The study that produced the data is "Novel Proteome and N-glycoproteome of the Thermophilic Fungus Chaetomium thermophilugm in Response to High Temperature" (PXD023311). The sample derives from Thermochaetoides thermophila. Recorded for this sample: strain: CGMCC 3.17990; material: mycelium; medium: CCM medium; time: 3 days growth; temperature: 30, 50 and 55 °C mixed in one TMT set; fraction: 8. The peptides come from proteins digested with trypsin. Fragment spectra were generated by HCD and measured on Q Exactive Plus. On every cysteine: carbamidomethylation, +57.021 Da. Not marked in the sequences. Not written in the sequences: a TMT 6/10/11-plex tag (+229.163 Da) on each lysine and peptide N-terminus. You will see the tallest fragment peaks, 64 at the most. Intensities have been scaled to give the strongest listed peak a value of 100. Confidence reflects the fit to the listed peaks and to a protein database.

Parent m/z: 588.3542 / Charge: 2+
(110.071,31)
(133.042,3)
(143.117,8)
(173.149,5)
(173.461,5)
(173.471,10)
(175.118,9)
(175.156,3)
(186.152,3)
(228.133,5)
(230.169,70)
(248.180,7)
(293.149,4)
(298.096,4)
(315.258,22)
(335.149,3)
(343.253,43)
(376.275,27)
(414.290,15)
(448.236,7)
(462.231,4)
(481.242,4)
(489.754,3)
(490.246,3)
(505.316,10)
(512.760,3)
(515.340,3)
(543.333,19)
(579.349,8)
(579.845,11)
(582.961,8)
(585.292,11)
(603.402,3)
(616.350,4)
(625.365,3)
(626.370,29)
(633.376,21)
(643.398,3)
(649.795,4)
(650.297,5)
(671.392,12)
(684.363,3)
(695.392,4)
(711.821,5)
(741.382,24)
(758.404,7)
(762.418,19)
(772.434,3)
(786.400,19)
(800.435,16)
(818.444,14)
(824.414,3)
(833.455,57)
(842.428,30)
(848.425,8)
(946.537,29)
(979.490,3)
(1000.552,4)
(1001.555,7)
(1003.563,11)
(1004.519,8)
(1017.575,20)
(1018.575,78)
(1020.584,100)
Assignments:
| m/z | ion |
|---|---|
| 376.275 | y1 |
| 505.316 | y2 |
| 762.418 | y5 |
| 833.455 | y6 |
| 343.253 | b1 |
| 414.290 | b2 |
| 671.392 | b5 |
| 800.435 | b6 |
| 315.258 | a1 |
| 643.398 | a5 |
| 772.434 | a6 |
| 579.349 | prec-H2O++ |
| 579.845 | prec-NH3++ |
| 230.169 | whole tag |
Candidates, best first:
#1 LADAAEK | 0.65
Neutral mass: 1174.694 Da
Apparently also in the isolation window: LPADCHTGVHLCR (3+, m/z 588.97): y1 175.118, y2 335.149, y4 585.292, b4 626.370, y5 684.363, y6 741.382, b5 786.400, y7 842.428, y8 979.490